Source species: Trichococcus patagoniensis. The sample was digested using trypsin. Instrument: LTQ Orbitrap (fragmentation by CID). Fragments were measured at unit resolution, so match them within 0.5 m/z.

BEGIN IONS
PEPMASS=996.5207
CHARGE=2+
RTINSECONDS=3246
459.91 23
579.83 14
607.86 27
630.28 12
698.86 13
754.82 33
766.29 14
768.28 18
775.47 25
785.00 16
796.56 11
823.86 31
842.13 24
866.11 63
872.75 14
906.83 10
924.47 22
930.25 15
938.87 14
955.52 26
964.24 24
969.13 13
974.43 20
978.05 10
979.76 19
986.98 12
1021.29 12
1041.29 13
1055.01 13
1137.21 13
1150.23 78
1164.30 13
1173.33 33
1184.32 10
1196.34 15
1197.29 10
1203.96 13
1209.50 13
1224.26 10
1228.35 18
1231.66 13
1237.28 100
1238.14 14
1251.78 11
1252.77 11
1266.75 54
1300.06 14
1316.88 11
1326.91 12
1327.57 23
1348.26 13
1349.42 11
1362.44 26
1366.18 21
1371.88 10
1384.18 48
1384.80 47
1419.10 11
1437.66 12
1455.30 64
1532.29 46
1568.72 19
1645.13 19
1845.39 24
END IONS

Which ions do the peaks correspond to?
y4	459.91
y6	630.28
y10	1150.23
y11	1237.28
y12	1384.18
y13	1455.30
y15++	866.11
b5	607.86
b7	842.13
b11	1362.44
b13	1532.29
y11 M+1	1238.14

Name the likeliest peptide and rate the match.
IFYLAM[+15.9949]SPEFFGIIAEK, probability 0.99

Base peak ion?
m/z 1237.28, ion y11, the last 11 residues (SPEFFGIIAEK), charge 1+.

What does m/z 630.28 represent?
m/z 630.28: y6, the last 6 residues (GIIAEK), charge 1+.

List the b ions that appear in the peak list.
b5, b7, b11 and b13.